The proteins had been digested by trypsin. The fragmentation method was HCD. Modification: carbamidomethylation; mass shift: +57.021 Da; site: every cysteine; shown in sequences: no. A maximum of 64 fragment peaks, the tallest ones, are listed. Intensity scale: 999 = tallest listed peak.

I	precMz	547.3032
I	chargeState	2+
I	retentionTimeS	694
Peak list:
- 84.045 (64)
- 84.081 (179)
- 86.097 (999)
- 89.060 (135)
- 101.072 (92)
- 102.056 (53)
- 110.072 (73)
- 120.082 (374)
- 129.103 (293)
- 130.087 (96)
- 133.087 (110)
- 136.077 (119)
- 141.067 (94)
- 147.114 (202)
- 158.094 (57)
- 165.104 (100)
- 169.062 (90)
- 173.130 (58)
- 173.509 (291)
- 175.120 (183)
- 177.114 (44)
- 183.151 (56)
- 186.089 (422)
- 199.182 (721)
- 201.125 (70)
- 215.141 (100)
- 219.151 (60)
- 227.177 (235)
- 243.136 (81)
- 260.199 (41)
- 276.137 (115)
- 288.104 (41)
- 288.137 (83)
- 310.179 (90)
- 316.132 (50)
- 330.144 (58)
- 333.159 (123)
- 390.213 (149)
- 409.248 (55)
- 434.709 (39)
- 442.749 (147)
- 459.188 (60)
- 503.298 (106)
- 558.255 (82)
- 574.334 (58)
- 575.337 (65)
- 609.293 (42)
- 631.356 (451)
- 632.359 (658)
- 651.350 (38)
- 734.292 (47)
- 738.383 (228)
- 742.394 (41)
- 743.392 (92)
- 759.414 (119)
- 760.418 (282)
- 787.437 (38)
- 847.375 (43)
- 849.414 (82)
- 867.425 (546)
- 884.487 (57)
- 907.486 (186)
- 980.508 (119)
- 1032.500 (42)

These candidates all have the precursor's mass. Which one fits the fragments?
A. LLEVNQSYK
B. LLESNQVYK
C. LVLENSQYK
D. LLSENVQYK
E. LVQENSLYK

Choice B (LLESNQVYK). The b and y ion matches total 6 for A, 8 for B, 3 for C, 6 for D and 3 for E.

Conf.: 0.99
Peak identities: 147.114 = y1; 310.179 = y2; 409.248 = y3; 651.350 = y5; 738.383 = y6; 867.425 = y7; 980.508 = y8; 227.177 = b2; 129.103 = y1-H2O; 130.087 = y1-NH3; 849.414 = y7-H2O; 199.182 = a2; 330.144 = SNQ internal; 459.188 = ESNQ internal; 84.045 = imm E-H2O; 84.081 = imm K-NH3; 86.097 = imm L/I; 101.072 = imm Q; 102.056 = imm E; 136.077 = imm Y